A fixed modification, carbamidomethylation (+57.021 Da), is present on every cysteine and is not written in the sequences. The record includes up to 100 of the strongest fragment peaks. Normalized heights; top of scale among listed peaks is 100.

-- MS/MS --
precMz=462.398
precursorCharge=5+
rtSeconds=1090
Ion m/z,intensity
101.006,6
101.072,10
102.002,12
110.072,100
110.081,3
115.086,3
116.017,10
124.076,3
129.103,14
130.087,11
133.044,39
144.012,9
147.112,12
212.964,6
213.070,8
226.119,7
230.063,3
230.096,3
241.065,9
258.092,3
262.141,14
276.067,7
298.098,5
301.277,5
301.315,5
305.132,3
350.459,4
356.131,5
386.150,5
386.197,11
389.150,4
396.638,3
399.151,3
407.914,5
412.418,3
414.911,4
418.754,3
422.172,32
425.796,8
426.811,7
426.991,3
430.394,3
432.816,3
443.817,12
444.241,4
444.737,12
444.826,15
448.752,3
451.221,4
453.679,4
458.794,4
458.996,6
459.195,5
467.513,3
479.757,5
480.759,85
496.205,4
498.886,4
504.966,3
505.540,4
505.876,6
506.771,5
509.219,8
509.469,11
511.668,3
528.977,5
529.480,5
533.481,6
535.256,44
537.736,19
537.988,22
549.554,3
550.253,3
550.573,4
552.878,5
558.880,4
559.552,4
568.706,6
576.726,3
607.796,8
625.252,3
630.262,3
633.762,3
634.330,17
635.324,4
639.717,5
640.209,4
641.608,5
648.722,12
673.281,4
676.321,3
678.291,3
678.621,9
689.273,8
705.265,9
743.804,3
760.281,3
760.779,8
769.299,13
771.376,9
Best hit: CPQNCHCHSDLQHVICDK (confident)
Molecular formula: C91H142N32O31S4 | Intensity explained: 51% | Backbone bonds with an ion: 15 of 17 | Source protein: Chondroadherin (CHAD, O15335) | Position in protein: 23-40 | Taxon: Homo sapiens | Precursor neutral mass: 2306.954 Da | Specificity: one end was not made by the enzyme | Stretches of unproven order: N4-C5, S9-D10
Explained peaks: {"y1": 147.112, "y2": 262.141, "y3": 422.172, "y4": 535.256, "y5": 634.330, "y6": 771.376, "y6(2+)": 386.197, "y8(2+)": 506.771, "y10(2+)": 607.796, "y11(2+)": 676.321, "y11(3+)": 451.221, "y13(3+)": 550.253, "y15(3+)": 641.608, "y17(5+)": 430.394, "b2": 258.092, "b3": 386.150, "b6(2+)": 399.151, "b10(2+)": 648.722, "b10(3+)": 432.816, "b11(2+)": 705.265, "b12(2+)": 769.299, "b13(3+)": 558.880, "y1-H2O": 129.103, "y1-NH3": 130.087, "b10-H2O(2+)": 639.717, "b10-NH3(2+)": 640.209, "b12-H2O(2+)": 760.281, "b12-NH3(2+)": 760.779, "a1": 133.044, "a2": 230.096, "parent-H2O(5+)": 458.794, "parent-NH3(5+)": 458.996, "PQ internal": 226.119, "CD internal": 276.067, "CH internal": 298.098, "ICD internal": 389.150, "immonium Q": 101.072, "immonium H": 110.072, "parent-NH3(5+) M+1": 459.195}

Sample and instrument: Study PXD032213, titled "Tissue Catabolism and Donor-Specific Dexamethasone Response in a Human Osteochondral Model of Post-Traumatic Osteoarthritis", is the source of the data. The sample was obtained from Homo sapiens. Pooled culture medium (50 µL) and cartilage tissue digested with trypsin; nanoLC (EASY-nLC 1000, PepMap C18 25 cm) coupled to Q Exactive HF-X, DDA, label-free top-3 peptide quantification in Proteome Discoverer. Sample conditions: material: articular cartilage; clinical group: normal (Collins grade 0-1); treatment: no treatment; time: 21 days culture; medium: low-glucose phenol red-free DMEM. Digestion enzyme: trypsin. Spectra from Q Exactive HF-X, fragmentation method HCD.